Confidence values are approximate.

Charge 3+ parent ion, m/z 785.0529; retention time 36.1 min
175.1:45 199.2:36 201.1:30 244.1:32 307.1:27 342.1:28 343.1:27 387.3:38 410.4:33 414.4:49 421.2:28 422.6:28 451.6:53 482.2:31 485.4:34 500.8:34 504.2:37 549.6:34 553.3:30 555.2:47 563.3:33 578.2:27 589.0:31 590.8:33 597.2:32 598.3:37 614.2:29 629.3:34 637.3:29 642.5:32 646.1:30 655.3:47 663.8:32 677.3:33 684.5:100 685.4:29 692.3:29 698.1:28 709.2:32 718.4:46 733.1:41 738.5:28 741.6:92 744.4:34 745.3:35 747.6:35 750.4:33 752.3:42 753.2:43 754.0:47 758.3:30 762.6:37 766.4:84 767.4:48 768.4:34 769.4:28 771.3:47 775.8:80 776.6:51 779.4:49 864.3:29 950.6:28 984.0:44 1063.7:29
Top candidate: IIDLHTHSTASDGSM[Oxidation]SPAELVR
ID confidence: probable, 90%
Mods: oxidation on M15; Chemical formula: C98H161N29O36S; Precursor error: -0.5 ppm; Intensity explained: 25%; Backbone bonds with an ion: 10 of 21; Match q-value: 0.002; Protein's organism: Ruminiclostridium cellulolyticum; Observed mass: 2352.137 Da
Ions assigned:
175.1 45 y1
199.2 36 a2
201.1 30 n/a
244.1 32 n/a
307.1 27 n/a
342.1 28 b3
343.1 27 n/a
387.3 38 y3
410.4 33 n/a
414.4 49 n/a
421.2 28 n/a
422.6 28 n/a
451.6 53 n/a
482.2 31 n/a
485.4 34 n/a
500.8 34 n/a
504.2 37 n/a
549.6 34 n/a
553.3 30 n/a
555.2 47 n/a
563.3 33 n/a
578.2 27 n/a
589.0 31 b11++
590.8 33 n/a
597.2 32 n/a
598.3 37 n/a
614.2 29 n/a
629.3 34 n/a
637.3 29 b12-H2O++
642.5 32 n/a
646.1 30 b12++
655.3 47 n/a
663.8 32 n/a
677.3 33 n/a
684.5 100 y6
685.4 29 y6 iso1
692.3 29 n/a
698.1 28 n/a
709.2 32 n/a
718.4 46 b14++
733.1 41 n/a
738.5 28 n/a
741.6 92 n/a
744.4 34 n/a
745.3 35 n/a
747.6 35 y21+++
750.4 33 n/a
752.3 42 n/a
753.2 43 n/a
754.0 47 n/a
758.3 30 n/a
762.6 37 y15++
766.4 84 n/a
767.4 48 n/a
768.4 34 n/a
769.4 28 n/a
771.3 47 y7
775.8 80 n/a
776.6 51 n/a
779.4 49 precursor-H2O+++
864.3 29 n/a
950.6 28 n/a
984.0 44 b19++
1063.7 29 n/a

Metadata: Sample conditions: organism: Ruminiclostridium cellulolyticum + Desulfovibrio vulgaris + Methanospirillum hungatei + Methanosaeta concilii; strain: H10 + Hildenborough + JF-1 + GP6; material: cells (quad-culture cell pellet); medium: modified VM medium with 10 g/L cellulose. Protease: trypsin. The fragmentation method was HCD, and the measurements were made on LTQ Orbitrap Elite. Fragments were measured at unit resolution, so match them within 0.5 m/z.